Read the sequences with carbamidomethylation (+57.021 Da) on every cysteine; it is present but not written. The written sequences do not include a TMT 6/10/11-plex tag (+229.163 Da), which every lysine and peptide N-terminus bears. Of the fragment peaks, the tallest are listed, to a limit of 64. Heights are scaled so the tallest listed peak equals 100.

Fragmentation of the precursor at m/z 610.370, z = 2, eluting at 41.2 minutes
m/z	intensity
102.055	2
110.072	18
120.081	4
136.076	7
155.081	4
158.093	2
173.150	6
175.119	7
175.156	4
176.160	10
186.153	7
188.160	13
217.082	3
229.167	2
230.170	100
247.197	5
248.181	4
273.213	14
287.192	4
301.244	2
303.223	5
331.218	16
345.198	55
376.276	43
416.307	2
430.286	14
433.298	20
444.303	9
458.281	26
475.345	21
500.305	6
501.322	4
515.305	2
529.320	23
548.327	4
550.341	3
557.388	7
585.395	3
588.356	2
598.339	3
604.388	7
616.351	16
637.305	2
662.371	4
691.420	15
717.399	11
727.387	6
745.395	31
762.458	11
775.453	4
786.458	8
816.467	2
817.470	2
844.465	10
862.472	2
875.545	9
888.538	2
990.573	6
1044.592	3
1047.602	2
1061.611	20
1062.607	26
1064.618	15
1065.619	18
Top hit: DLASEVK [confident]
Modified residues: only the fixed ones
Monoisotopic mass: 1218.7225 Da
Share of listed intensity explained: 58%
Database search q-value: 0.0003
Protein match: Nebulin-related-anchoring protein (Nrap, Q80XB4)
Position in protein: 812-818
Precursor neutral mass: 1218.725 Da
Residues whose order the peaks leave open: none
What each peak is: whole tag 230.170, b1 345.198, y1 376.276, b5 745.395, b2 458.281, b3 529.320, y2 475.345, b4 616.351, y4 691.420, a2 430.286, a5 717.399, y5 762.458, b6 844.465, y6 875.545, y3 604.388, b5-H2O 727.387, a3 501.322, internal-SE 217.082, b4-H2O 598.339, a6 816.467, a4 588.356, Imm-E 102.055

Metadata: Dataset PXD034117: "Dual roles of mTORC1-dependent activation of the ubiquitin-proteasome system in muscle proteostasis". This one is from Mus musculus. Proteins were subjected to digestion with trypsin. Recorded on Q Exactive HF.